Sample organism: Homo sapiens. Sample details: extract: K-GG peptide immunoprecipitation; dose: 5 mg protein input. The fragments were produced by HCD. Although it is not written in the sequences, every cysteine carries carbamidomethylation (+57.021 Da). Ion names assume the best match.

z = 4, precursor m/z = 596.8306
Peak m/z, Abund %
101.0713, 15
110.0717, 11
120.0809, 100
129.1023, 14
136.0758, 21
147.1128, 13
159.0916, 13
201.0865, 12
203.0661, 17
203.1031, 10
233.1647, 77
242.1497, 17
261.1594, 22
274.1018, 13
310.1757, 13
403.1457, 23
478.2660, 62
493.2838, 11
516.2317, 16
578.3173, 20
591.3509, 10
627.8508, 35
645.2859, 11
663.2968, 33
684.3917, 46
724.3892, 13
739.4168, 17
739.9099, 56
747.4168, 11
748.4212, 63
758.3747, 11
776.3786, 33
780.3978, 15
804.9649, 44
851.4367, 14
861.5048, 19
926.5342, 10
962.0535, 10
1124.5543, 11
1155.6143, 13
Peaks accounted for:
ion	m/z
y5	591.3509
y10^2	578.3173
y11^2	627.8508
y12^2	684.3917
y13^2	748.4212
y14^2	804.9649
y15^2	861.5048
b2	261.1594
b6	663.2968
b7	776.3786
y13-NH3^2	739.9099
b6-H2O	645.2859
b7-H2O	758.3747
a2	233.1647
internal AE	201.0865
internal SD	203.0661
internal IQ	242.1497
internal SDA	274.1018
internal SDAE	403.1457
imm(Q)	101.0713
imm(H)	110.0717
imm(F)	120.0809
imm(Y)	136.0758
Top candidate: FLSDAEIIQLVN[+0.9840]AKHIPAYKL (prob. 85%)
Modified residues: deamidation on N12 | Theoretical neutral mass: 2383.3151 Da | Precursor error: -9.1 ppm | Cleavages seen: 8 of 20 | Source protein: 3-hydroxy-3-methylglutaryl-coenzyme A reductase (HMGCR, P04035) | Position in protein: 461-481 | Stretches of unproven order: F1-L2, S3-E6, N12-I16, P17-L21